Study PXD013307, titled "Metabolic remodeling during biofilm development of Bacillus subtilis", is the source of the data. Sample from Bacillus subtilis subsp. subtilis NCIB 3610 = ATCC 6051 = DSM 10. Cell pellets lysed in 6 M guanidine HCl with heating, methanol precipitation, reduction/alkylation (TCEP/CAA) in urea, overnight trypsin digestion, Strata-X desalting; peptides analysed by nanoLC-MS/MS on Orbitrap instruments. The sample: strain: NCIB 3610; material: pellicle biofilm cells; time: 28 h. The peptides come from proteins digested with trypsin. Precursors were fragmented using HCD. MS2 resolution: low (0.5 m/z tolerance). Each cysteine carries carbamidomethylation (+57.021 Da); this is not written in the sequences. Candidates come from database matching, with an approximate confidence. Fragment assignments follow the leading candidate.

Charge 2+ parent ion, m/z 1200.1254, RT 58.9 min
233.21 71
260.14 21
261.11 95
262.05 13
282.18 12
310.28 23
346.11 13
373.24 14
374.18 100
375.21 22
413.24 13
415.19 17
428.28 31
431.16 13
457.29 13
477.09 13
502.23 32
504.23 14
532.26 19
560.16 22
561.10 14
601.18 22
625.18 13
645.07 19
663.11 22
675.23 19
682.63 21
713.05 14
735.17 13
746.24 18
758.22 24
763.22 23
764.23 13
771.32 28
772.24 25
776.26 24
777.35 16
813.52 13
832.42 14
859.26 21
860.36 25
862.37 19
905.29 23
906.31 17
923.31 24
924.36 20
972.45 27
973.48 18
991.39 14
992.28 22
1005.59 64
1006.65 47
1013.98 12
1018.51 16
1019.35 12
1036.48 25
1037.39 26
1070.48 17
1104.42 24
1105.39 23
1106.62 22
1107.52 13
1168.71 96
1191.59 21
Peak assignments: 260.14 y2 +LK, 373.24 y3 +L, 502.23 y4 +E, 601.18 y5 +V, 771.32 y7 +GI, 1005.59 y9 +PH, 261.11 b2 +M(+15.99)L, 374.18 b3 +L, 431.16 b4 +G, 560.16 b5 +E, 675.23 b6 +D, 776.26 b7 +T, 923.31 b8 +F, 1036.48 b9 +L, 413.24 b4-H2O, 758.22 b7-H2O, 905.29 b8-H2O, 1018.51 b9-H2O, 233.21 a2, 346.11 a3, 532.26 a5, 375.21 b3 M+1, 906.31 b8-H2O M+1, 1006.65 y9 M+1, 1019.35 b9-H2O M+1
Best match: M(+15.99)LLGEDTFLPCTPHGIVELLK (99%)
Modified residues: oxidation on M1; Chemical formula: C108H175N25O32S2; Theoretical neutral mass: 2398.2276 Da; Mass error: +3.6 ppm; Backbone bonds with an ion: 14 of 20; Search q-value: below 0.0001; Protein: Bifunctional protein FolD (folD, P54382); Protein positions: 130-150